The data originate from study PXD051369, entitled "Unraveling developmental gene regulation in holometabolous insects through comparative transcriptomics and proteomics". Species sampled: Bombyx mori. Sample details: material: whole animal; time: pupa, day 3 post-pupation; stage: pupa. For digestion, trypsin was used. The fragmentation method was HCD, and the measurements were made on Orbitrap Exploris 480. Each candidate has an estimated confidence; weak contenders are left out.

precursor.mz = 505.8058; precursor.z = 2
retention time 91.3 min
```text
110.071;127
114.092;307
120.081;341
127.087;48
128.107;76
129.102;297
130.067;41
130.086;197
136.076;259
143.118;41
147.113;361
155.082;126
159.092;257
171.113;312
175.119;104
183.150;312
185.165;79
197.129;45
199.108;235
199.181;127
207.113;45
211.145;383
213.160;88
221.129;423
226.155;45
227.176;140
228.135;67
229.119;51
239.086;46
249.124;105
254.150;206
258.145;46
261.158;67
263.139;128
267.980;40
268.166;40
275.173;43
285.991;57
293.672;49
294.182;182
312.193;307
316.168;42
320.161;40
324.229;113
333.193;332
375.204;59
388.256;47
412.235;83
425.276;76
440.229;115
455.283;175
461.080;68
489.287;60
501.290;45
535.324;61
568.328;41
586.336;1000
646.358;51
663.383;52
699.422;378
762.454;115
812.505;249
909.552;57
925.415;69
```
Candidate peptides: {"TPLLPGVWK": "99%"}
PTMs: none
Elemental formula: C50H79N11O11
Precursor error: +1.0 ppm
Explained intensity: 64%
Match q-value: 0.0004
Order not shown by the fragments: G6-V7
Peak annotations:
```text
110.071;127 "?"
114.092;307 "?"
120.081;341 "?"
127.087;48 "internal PG-CO"
128.107;76 "?"
129.102;297 "y1-H2O"
130.067;41 "?"
130.086;197 "y1-NH3"
136.076;259 "?"
143.118;41 "?"
147.113;361 "y1"
155.082;126 "internal PG"
159.092;257 "immonium W"
171.113;312 "a2"
175.119;104 "?"
183.150;312 "internal PL-CO"
185.165;79 "?"
197.129;45 "?"
199.108;235 "b2"
199.181;127 "internal LL-CO"
207.113;45 "?"
211.145;383 "internal PL"
213.160;88 "?"
221.129;423 "?"
226.155;45 "?"
227.176;140 "internal LL"
228.135;67 "?"
229.119;51 "?"
239.086;46 "?"
249.124;105 "?"
254.150;206 "internal PGV"
258.145;46 "?"
261.158;67 "?"
263.139;128 "?"
267.980;40 "?"
268.166;40 "internal LPG"
275.173;43 "?"
285.991;57 "?"
293.672;49 "y5 2+"
294.182;182 "b3-H2O"
312.193;307 "b3"
316.168;42 "y2-NH3"
320.161;40 "?"
324.229;113 "internal PLL"
333.193;332 "y2"
375.204;59 "?"
388.256;47 "?"
412.235;83 "?"
425.276;76 "b4"
440.229;115 "internal PGVW"
455.283;175 "y8 2+"
461.080;68 "?"
489.287;60 "y4"
501.290;45 "?"
535.324;61 "?"
568.328;41 "?"
586.336;1000 "y5"
646.358;51 "?"
663.383;52 "?"
699.422;378 "y6"
762.454;115 "?"
812.505;249 "y7"
909.552;57 "y8"
925.415;69 "?"
```